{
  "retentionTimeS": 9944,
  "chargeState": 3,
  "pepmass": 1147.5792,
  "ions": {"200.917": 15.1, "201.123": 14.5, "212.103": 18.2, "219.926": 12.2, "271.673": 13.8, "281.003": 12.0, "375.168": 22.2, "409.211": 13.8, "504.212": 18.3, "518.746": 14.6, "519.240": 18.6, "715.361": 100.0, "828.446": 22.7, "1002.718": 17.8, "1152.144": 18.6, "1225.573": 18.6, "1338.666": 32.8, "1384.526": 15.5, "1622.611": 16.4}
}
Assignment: FKTATM(ox)ELESALIVEPYPNYEAVIPVENEK
Confidence: 60%
Assigned peaks: int PN (212.103) | int YPN (375.168) | int PNYE (504.212) | y4+ (519.240) | y6+ (715.361) | y7+ (828.446) | b11+ (1225.573) | b12+ (1338.666)

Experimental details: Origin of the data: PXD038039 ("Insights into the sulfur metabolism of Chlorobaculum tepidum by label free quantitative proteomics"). Sample: Chlorobaculum tepidum TLS. The sample: material: whole cell lysate; time: 20 hours post incubation. Enzyme: trypsin. Fragmentation mode: HCD.